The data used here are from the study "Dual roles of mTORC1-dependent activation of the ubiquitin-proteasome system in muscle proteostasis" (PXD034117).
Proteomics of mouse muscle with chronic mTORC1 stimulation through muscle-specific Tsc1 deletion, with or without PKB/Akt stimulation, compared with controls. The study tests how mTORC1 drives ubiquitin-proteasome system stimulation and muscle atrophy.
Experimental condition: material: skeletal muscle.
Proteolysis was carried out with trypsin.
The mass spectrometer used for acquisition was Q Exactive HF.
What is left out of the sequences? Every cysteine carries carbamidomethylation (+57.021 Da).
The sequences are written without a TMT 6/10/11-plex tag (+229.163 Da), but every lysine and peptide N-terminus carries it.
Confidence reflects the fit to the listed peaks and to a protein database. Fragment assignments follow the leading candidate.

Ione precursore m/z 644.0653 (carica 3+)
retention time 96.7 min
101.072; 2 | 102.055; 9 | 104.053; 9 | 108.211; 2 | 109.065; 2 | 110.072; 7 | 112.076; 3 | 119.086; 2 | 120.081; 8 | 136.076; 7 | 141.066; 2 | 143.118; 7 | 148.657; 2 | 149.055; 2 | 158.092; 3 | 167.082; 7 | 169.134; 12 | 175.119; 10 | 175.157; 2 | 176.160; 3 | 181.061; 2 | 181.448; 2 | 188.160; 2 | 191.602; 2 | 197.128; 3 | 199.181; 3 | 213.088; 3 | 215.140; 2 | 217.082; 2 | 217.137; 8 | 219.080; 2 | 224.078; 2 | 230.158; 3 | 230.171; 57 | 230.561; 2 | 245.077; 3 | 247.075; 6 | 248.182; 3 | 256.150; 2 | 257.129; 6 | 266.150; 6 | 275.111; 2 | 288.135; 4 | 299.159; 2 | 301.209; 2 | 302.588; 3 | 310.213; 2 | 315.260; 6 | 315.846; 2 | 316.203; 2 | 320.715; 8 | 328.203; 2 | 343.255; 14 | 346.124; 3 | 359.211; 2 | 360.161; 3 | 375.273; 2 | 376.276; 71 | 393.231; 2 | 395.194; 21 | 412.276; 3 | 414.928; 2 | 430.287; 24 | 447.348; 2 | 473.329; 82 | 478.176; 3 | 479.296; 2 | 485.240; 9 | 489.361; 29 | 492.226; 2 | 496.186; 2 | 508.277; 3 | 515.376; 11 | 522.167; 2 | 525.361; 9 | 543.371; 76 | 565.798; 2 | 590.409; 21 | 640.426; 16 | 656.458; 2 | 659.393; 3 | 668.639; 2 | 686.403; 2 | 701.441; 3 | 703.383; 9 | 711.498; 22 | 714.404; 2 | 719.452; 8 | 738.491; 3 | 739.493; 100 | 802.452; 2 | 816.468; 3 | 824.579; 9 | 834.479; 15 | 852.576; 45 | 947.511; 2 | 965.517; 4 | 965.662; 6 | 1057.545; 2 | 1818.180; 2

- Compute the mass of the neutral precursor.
  1929.174 Da, obtained as 3 × (m/z − 1.00728).

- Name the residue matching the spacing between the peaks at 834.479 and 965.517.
  gap=131.038; residue=methionine (M); residue mass=131.040

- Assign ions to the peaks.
  376.276 → y1 +K
489.361 → y2 +L
590.409 → y3 +T
719.452 → y4 +E
834.479 → y5 +D
965.517 → y6 +M
343.255 → b1 +I
430.287 → b2 +S
543.371 → b3 +L
640.426 → b4 +P
739.493 → b5 +V
852.576 → b6 +I
965.662 → b7 +L
701.441 → y4-H2O
816.468 → y5-H2O
947.511 → y6-H2O
412.276 → b2-H2O
525.361 → b3-H2O
315.260 → a1
515.376 → a3
711.498 → a5
824.579 → a6
169.134 → internal-PV-CO
197.128 → internal-PV
215.140 → internal-TL
217.082 → internal-DE-CO
219.080 → internal-MD-CO
245.077 → internal-DE
247.075 → internal-MD
310.213 → internal-LPV
346.124 → internal-DET
360.161 → internal-LMD
102.055 → imm(E)
104.053 → imm(M)
230.171 → cleaved tag

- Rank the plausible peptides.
  #1 ISLPVILMDETLK: confident

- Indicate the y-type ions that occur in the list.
  y1, y2, y3, y4, y5 and y6.